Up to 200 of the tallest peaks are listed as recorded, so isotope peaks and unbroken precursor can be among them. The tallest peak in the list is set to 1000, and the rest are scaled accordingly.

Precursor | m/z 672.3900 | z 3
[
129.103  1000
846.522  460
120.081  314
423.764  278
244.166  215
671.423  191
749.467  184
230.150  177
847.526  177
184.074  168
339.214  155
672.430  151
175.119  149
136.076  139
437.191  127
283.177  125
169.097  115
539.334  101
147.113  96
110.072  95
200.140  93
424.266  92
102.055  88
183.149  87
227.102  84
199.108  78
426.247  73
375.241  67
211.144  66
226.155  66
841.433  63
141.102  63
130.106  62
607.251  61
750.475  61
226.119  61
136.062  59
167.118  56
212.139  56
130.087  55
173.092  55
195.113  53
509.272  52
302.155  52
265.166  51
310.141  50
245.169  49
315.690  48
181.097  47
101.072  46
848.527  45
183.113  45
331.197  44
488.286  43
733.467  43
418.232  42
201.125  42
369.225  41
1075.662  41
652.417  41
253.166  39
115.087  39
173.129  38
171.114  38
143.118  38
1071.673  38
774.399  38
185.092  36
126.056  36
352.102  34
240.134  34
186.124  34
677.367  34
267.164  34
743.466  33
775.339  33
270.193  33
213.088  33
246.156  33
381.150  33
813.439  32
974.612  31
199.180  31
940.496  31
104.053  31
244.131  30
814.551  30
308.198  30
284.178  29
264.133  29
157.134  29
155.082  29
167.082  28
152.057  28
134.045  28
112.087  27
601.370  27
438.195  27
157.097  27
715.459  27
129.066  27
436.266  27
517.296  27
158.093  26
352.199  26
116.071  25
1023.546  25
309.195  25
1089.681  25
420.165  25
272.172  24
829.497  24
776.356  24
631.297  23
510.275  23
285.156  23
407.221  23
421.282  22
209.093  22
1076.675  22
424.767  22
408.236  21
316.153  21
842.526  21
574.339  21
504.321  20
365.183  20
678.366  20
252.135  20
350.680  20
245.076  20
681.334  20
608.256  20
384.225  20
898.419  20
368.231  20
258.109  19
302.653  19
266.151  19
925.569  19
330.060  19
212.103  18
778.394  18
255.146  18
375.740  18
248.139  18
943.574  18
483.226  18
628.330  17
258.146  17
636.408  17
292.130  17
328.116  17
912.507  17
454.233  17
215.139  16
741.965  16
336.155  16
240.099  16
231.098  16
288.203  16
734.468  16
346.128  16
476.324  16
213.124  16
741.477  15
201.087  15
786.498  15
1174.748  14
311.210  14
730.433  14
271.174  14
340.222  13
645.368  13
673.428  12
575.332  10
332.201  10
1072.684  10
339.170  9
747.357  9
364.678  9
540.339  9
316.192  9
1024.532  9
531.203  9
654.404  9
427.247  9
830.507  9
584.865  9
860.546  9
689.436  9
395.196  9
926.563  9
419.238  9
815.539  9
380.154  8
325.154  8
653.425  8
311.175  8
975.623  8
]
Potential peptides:
* LRS[Phospho]PPPIVTKPPILGPPR, 99%
Elemental formula: C91H156N25O24P
Calculated monoisotopic mass: 2014.1493 Da
Share of listed intensity explained: 31%
Backbone bonds with an ion: 15 of 17
Source protein: Phospholipid metabolism enzyme regulator (NCU08961, V5IMV5)
Residues: 233-250
Protein's organism: Neurospora crassa
Fragment matches: 175.12 y(1)+, 272.17 y(2)+, 369.23 y(3)+, 426.25 y(4)+, 539.33 y(5)+, 652.42 y(6)+, 749.47 y(7)+, 375.24 y(7)++, 846.52 y(8)+, 423.76 y(8)++, 974.61 y(9)+, 1075.66 y(10)+, 270.19 b(2)+, 437.19 b(3)+, 631.30 b(5)+, 316.15 b(5)++, 364.68 b(6)++, 841.43 b(7)+, 940.50 b(8)+, 158.09 y(1)-NH3+, 255.15 y(2)-NH3+, 352.20 y(3)-NH3+, 408.24 y(4)-H2O+, 829.50 y(8)-NH3+, 253.17 b(2)-NH3+, 339.21 b(3)-H3PO4+, 420.17 b(3)-NH3+, 436.27 b(4)-H3PO4+, 267.16 b(5)-H3PO4++, 315.69 b(6)-H3PO4++, 842.53 b(8)-H3PO4+, 943.57 b(9)-H3PO4+, 1023.55 b(9)-H2O+, 1024.53 b(9)-NH3+, 1071.67 b(10)-H3PO4+, 584.87 b(11)-H3PO4++, 912.51 b(17)-NH3++, 813.44 a(7)+, 252.14 GPP internal, 308.20 PPI internal, 421.28 PPIL internal, 504.32 PPPIV internal, 636.41 PPIVTK internal, 112.09 immonium R-NH3, 316.19 b(6)-H3PO4++ isotope, 375.74 y(7)++ isotope, 424.27 y(8)++ isotope, 424.77 y(8)++ 2nd isotope, 427.25 y(4)+ isotope, 438.20 b(3)+ isotope, 540.34 y(5)+ isotope, 653.43 y(6)+ isotope, 750.48 y(7)+ isotope, 830.51 y(8)-NH3+ isotope, 847.53 y(8)+ isotope, 848.53 y(8)+ 2nd isotope, 975.62 y(9)+ isotope, 1072.68 b(10)-H3PO4+ isotope

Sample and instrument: The sample analysed here came from Neurospora crassa. Recorded for this sample: strain: FGSC 2489; genotype: wild type; medium: Vogel's salts, pre-grown on 2% sucrose; treatment: D-galacturonic acid + L-rhamnose; dose: 1 mM each; time: 2 minute; extract: IMAC phosphopeptide enrichment. Peptides were generated by digestion with trypsin. MS/MS acquired on Q Exactive.